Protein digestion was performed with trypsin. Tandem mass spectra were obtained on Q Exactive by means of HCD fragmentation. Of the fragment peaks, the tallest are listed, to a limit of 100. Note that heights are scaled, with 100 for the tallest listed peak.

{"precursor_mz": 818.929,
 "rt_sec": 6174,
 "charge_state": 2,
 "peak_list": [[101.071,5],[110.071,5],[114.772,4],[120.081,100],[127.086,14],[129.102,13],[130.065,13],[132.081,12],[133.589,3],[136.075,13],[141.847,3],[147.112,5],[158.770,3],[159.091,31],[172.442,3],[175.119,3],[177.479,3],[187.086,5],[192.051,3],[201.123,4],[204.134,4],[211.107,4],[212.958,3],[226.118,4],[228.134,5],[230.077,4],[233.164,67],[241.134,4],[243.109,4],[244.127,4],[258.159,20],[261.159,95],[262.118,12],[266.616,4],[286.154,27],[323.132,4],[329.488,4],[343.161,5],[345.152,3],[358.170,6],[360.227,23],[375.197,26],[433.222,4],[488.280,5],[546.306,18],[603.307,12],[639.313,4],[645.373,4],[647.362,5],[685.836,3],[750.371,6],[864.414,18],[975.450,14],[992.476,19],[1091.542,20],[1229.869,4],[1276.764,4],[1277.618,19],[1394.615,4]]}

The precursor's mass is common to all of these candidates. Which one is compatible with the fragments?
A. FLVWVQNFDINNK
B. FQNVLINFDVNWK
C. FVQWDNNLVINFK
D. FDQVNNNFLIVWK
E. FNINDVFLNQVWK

A.

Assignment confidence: 99%
Peak identities: 120.081 (F immonium) | 261.159 (b(2)+) | 233.164 (a(2)+) | 159.091 (W immonium) | 286.154 (internal VW) | 375.197 (y(3)+) | 360.227 (b(3)+) | 258.159 (internal VW-CO) | 1091.542 (y(9)+) | 1277.618 (y(10)+) | 992.476 (y(8)+) | 546.306 (b(4)+) | 864.414 (y(7)+) | 975.450 (y(8)-NH3+) | 129.102 (y(1)-H2O+) | 262.118 (internal NF) | 603.307 (y(5)+) | 750.371 (y(6)+) | 358.170 (y(3)-NH3+) | 343.161 (internal DIN) | 101.071 (Q immonium) | 228.134 (internal VQ) | 147.112 (y(1)+) | 488.280 (y(4)+) | 639.313 (y(10)++) | 645.373 (b(5)+) | 243.109 (internal QN) | 244.127 (y(2)-NH3+)